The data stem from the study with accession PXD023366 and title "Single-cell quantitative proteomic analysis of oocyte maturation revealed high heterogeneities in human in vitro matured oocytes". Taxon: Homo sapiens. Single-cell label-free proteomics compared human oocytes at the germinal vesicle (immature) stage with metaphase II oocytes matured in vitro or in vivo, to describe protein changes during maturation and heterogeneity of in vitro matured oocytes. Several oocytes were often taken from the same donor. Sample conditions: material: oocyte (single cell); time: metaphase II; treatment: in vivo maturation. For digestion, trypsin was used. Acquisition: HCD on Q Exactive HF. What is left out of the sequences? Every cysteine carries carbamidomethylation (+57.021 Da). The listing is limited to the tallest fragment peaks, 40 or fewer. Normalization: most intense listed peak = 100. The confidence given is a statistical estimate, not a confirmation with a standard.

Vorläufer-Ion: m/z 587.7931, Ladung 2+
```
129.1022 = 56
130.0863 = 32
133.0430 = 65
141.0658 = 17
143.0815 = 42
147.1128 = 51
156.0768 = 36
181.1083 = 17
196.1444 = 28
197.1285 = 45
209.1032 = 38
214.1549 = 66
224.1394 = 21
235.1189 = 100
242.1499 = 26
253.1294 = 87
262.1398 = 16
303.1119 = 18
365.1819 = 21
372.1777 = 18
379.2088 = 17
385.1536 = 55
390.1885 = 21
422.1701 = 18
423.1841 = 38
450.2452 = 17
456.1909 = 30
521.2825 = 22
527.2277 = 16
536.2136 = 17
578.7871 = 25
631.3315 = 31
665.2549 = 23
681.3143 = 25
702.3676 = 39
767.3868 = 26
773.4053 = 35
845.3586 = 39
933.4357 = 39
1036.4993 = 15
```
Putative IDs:
  QLCAALQHPH - secure, 99%
Precursor error: +0.3 ppm; Cleavages seen: 7 of 9; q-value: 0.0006; From protein: NACHT, LRR and PYD domains-containing protein 9 (NLRP9, Q7RTR0); Position in protein: 875-884; Protein's organism: Homo sapiens; Observed mass: 1173.572 Da; Specificity: one end was not made by the enzyme
Marked peaks: 156.0768 is y(1) | 253.1294 is y(2) | 390.1885 is y(3) | 631.3315 is y(5) | 702.3676 is y(6) | 773.4053 is y(7) | 933.4357 is y(8) | 242.1499 is b(2) | 235.1189 is y(2)-18 | 372.1777 is y(3)-18 | 224.1394 is b(2)-18 | 385.1536 is b(3)-17 | 456.1909 is b(4)-17 | 527.2277 is b(5)-17 | 767.3868 is b(7)-18 | 214.1549 is a(2) | 578.7871 is precursor-18^2 | 143.0815 is int AA | 303.1119 is int CAA | 379.2088 is int LQH | 450.2452 is int ALQH | 133.0430 is immonium C(cam)